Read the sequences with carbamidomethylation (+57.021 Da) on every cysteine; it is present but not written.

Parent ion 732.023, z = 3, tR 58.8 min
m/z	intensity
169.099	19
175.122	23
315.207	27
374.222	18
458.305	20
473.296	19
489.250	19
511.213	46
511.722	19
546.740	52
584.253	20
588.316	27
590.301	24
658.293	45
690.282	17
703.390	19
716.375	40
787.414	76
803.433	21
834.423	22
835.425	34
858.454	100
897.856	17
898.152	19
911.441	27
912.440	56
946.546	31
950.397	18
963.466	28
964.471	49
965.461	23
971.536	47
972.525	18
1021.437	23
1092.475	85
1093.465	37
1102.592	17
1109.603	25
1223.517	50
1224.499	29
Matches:
* DRDESSPYAAMLAAQDVAQR	confident
Molecular formula: C90H144N28O34S | Calculated mass: 2193.0120 Da | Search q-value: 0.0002 | Source protein: Small ribosomal subunit protein uS11 (RPS14, P62263) | Protein's organism: Homo sapiens | Observed mass: 2193.047 Da | Specificity: one end was not made by the enzyme
Peak assignments:
169.099	19	?
175.122	23	y1
315.207	27	?
374.222	18	y3
458.305	20	?
473.296	19	y4
489.250	19	?
511.213	46	b9^2
511.722	19	?
546.740	52	b10^2
584.253	20	?
588.316	27	y5
590.301	24	?
658.293	45	?
690.282	17	b6
703.390	19	?
716.375	40	y6
787.414	76	y7
803.433	21	?
834.423	22	?
835.425	34	?
858.454	100	y8
897.856	17	?
898.152	19	?
911.441	27	?
912.440	56	?
946.546	31	?
950.397	18	b8
963.466	28	?
964.471	49	?
965.461	23	?
971.536	47	y9
972.525	18	?
1021.437	23	b9
1092.475	85	b10
1093.465	37	?
1102.592	17	y10
1109.603	25	?
1223.517	50	b11
1224.499	29	?

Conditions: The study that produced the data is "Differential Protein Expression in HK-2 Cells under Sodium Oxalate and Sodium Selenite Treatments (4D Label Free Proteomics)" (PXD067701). Sample organism: Homo sapiens. Experimental condition: strain: HK-2; material: cells. Proteins were subjected to digestion with trypsin. MS instrument: Q Exactive | fragmentation: HCD.